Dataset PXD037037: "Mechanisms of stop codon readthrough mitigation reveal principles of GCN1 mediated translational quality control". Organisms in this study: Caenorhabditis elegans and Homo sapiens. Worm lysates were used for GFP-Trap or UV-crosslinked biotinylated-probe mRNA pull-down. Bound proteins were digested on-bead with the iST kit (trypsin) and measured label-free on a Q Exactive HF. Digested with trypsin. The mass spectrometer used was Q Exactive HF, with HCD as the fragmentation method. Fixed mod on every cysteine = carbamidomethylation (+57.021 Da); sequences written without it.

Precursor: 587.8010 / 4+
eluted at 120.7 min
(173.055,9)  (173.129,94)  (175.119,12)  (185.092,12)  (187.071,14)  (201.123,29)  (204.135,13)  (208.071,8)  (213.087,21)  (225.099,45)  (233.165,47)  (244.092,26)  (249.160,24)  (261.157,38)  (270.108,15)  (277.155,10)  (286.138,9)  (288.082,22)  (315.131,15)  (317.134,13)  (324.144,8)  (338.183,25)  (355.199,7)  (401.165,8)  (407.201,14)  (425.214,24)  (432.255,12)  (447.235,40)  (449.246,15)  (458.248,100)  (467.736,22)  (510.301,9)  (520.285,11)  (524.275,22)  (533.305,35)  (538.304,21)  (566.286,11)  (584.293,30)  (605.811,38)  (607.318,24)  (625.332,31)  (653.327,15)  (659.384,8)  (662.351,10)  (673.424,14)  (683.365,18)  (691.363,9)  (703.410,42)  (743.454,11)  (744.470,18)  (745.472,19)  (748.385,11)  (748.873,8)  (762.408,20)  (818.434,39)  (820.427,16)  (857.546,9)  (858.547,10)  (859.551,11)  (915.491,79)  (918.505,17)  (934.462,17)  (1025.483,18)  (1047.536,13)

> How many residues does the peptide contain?
21 residues in total.

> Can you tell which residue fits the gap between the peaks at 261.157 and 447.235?
The separation is 186.078, consistent with tryptophan (W) at residue mass 186.079.

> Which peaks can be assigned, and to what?
173.129: a2, 201.123: b2, 204.135: y2, 261.157: y3, 286.138: internal-IDG, 288.082: internal-DGD, 338.183: internal-ISH, 401.165: internal-IDGD, 407.201: b4-H2O, 425.214: b4, 447.235: y4, 467.736: y8 2+, 510.301: a5, 520.285: b5-H2O, 524.275: y9 2+, 538.304: b5, 584.293: y5, 605.811: y10 2+, 607.318: b6-H2O, 625.332: b6, 662.351: y11 2+, 683.365: y6, 748.385: y13 2+, 820.427: y7, 934.462: y8, 1025.483: b10, 1047.536: y9

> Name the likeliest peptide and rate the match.
SISHLSIDGDLYLNHVHWGGK 99%